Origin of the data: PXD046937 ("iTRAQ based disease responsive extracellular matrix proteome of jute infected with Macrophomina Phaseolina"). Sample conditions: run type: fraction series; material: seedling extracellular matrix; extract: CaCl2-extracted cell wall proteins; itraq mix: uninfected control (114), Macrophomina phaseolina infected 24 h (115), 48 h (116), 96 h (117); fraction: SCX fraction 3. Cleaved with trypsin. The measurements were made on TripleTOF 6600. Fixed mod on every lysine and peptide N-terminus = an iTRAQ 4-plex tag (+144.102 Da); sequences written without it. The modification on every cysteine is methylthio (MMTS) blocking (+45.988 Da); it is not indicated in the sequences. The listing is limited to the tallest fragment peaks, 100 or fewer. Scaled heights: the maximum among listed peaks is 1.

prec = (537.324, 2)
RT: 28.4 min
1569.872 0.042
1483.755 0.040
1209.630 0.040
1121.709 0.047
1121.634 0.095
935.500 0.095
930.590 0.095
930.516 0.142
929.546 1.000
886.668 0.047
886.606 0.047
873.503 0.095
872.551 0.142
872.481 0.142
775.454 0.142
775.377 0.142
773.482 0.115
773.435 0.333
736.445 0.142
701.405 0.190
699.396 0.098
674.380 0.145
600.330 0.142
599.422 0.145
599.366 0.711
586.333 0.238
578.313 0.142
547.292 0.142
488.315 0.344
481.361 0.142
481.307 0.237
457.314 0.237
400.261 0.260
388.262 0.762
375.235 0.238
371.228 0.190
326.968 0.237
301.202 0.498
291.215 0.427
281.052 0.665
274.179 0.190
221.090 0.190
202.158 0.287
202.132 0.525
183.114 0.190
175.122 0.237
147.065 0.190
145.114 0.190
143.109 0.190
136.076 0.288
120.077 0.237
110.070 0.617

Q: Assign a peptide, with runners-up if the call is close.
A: GVVGEIISR (99%)

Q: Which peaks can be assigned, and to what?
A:
175.122 y1+
202.132 b1+
301.202 b2+
375.235 y3+
400.261 b3+
488.315 y4+
586.333 b5+
600.330 y5-NH3+
674.380 y6+

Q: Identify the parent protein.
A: Nucleoside diphosphate kinase (COLO4_03518, A0A1R3KYA1), residues 104 to 112.